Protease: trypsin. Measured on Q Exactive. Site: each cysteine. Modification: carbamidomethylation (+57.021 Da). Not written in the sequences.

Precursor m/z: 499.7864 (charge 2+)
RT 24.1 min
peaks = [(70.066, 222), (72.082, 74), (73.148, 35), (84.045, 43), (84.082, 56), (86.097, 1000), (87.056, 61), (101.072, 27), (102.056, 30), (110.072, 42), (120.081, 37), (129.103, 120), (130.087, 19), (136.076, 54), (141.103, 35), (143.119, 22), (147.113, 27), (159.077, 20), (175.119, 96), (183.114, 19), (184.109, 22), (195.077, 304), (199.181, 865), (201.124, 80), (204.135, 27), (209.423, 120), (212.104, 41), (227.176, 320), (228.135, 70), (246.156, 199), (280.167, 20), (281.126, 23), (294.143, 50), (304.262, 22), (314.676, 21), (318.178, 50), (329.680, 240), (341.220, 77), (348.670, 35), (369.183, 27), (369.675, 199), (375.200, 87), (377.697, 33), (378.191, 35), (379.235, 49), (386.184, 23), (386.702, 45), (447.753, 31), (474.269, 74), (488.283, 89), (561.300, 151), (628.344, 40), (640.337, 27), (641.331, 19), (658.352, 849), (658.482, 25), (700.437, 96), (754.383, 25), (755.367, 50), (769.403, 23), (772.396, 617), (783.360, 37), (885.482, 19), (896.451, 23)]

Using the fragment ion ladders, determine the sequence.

Precursor m/z = 499.7864, charge = 2+, neutral mass = 997.558 Da.

y series from the C-terminal end, starting value H2O + H+ (19.018):
y1 175.119: +156.101 = R
y2 246.156: +71.037 = A
y3 375.200: +129.044 = E
y4 474.269: +99.069 = V
y5 561.300: +87.031 = S
y6 658.352: +97.052 = P
y7 772.396: +114.044 = N
y8 885.482: +113.086 = L/I
Taking the last y ion from MH+ leaves 113.08 = L/I

In the b series, reading runs from the N-terminus and begins at a proton (1.007):
b2 227.176: +226.169 = maybe L/I + L/I
b3 341.220: +114.044 = N

LINPSVEAR is the matched peptide, and its calculated mass is 997.556 Da. The steps do not tell L from I, so the letters chosen there are not shown by the ladders.

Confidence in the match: secure
Peaks accounted for: 70.066 imm(P), 72.082 imm(V), 84.045 imm(E-18), 86.097 imm(L/I), 87.056 imm(N), 102.056 imm(E), 175.119 y1, 184.109 int. NP-28, 199.181 a2, 212.104 int. NP, 227.176 b2, 228.135 int. IN, 246.156 y2, 329.680 y6^2+, 341.220 b3, 375.200 y3, 377.697 y7-18^2+, 378.191 y7-17^2+, 386.702 y7^2+, 474.269 y4, 561.300 y5, 640.337 y6-18, 641.331 y6-17, 658.352 y6, 754.383 y7-18, 755.367 y7-17, 772.396 y7, 885.482 y8